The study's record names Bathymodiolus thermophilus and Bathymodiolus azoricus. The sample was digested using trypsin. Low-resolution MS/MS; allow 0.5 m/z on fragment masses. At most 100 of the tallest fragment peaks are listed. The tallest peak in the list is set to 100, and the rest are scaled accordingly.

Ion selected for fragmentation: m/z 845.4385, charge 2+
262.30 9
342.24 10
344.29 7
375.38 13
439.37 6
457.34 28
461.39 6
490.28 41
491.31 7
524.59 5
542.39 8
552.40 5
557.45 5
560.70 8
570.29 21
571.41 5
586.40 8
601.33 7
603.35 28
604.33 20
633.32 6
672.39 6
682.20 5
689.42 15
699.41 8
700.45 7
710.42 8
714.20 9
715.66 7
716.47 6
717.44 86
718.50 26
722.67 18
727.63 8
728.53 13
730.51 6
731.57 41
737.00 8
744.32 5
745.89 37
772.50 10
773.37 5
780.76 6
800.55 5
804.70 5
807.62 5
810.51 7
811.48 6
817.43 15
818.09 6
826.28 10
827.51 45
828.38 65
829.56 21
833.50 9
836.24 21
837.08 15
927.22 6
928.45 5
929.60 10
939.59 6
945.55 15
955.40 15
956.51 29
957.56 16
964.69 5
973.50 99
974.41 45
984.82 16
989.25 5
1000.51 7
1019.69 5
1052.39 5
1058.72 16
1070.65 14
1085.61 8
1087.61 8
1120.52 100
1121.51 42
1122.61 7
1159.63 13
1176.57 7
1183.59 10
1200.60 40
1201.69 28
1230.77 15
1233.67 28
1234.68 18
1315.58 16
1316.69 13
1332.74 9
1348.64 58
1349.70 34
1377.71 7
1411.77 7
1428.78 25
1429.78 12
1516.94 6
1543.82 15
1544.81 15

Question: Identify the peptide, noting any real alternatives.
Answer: DLIDLFQQNLDLDK
Posterior probability: 0.99
Alternatives: none in contention

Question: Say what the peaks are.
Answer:
262.30: y2
342.24: b3
375.38: y3
439.37: b4-H2O
457.34: b4
490.28: y4
491.31: y4 M+1
542.39: a5
552.40: b5-H2O
560.70: y9^2
570.29: b5
571.41: b5 M+1
586.40: y5-NH3
603.35: y5
689.42: a6
717.44: y6 or b6
731.57: y12^2
817.43: a7
828.38: b7-NH3 or y7-NH3
945.55: a8
955.40: y8-H2O or b8-H2O
956.51: b8-NH3 or y8-NH3
973.50: y8
974.41: y8 M+1
1087.61: b9
1120.52: y9
1121.51: y9 M+1
1183.59: b10-NH3
1200.60: b10
1201.69: b10 M+1
1233.67: y10
1234.68: y10 M+1
1315.58: b11
1316.69: b11 M+1
1348.64: y11
1349.70: y11 M+1
1411.77: b12-NH3
1428.78: b12
1429.78: b12 M+1
1543.82: b13
1544.81: b13 M+1

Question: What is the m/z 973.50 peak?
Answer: That peak, m/z 973.50, is y8: the last 8 residues (QQNLDLDK), charge 1+.